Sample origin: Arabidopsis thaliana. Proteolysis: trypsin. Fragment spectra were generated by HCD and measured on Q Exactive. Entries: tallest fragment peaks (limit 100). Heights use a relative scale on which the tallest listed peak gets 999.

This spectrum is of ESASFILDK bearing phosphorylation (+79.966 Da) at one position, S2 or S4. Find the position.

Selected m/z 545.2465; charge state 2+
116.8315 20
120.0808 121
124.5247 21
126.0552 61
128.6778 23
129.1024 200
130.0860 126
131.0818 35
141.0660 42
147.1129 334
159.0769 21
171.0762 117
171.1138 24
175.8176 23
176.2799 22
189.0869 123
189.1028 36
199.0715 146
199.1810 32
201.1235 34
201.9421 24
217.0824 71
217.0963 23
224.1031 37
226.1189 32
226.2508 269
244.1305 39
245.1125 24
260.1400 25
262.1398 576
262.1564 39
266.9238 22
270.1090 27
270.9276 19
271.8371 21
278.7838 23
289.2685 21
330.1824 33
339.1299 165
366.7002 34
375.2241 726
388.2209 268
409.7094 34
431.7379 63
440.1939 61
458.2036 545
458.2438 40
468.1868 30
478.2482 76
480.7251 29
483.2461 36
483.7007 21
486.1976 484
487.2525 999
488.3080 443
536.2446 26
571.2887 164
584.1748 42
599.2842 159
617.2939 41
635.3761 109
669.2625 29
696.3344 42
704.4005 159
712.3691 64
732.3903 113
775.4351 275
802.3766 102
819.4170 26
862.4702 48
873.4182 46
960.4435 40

When tested against b2 at 217.0824, y6 at 802.3766 and y7 at 873.4182, the placement at S4 holds and the placement at S2 does not. Modified at S4: ESAS(ph)FILDK.

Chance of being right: 99%
Ions assigned: y3 at 375.22, y2 at 262.14, y4 at 488.31, y1 at 147.11, y7-H3PO4 at 775.44, y7-H3PO4 2+ at 388.22, y1-H2O at 129.10, y6-H3PO4 at 704.40, b2-H2O at 199.07, y1-NH3 at 130.09, a2 at 189.09, imm F at 120.08, y5 at 635.38, y6 at 802.38, b2 at 217.08, y8-H3PO4 2+ at 431.74, y8-H3PO4 at 862.47, y7 at 873.42, int. SA-H2O at 141.07, b5-H2O at 584.17, b6-H3PO4 at 617.29, y8 at 960.44, y2-H2O at 244.13, int. SA-CO at 131.08, y8 2+ at 480.73, b3-H2O at 270.11, precursor-H2O 2+ at 536.24, y2-NH3 at 245.11, int. SA at 159.08